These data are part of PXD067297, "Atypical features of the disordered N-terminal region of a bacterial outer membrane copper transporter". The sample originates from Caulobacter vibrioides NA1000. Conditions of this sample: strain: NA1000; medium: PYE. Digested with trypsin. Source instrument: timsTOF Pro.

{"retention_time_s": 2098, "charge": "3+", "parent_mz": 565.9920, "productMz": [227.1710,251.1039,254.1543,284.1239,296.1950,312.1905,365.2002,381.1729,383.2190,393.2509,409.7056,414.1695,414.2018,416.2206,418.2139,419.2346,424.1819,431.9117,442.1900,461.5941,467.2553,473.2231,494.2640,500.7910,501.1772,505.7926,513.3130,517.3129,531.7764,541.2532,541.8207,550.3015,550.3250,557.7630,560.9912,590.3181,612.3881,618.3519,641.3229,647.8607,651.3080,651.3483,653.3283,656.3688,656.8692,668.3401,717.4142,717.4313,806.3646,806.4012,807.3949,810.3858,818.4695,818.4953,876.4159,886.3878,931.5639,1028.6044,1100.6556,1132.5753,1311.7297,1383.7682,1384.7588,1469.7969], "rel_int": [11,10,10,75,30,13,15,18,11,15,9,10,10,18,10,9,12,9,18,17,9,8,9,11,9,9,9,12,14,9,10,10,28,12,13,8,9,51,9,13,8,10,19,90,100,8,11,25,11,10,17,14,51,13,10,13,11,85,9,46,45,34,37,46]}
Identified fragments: 227.17 [b2] | 284.12 [internal APD] | 296.20 [b3-H2O] | 312.19 [internal PIT] | 461.59 [y13+++] | 494.26 [internal PDAPI] | 517.31 [y4] | 541.82 [y10-NH3++] | 550.33 [y10++] | 618.35 [y5] | 647.86 [y12-NH3++] | 656.37 [y12++] | 656.87 [y12++ iso1] | 717.43 [y6] | 818.47 [y7] | 931.56 [y8] | 1028.60 [y9] | 1311.73 [y12] | 1469.80 [y14]
Potential peptides: {"LLSAPDAPITVTVDRK": 0.50, "LISAPDAPITVTVDRK": 0.50}
Observed mass: 1694.954 Da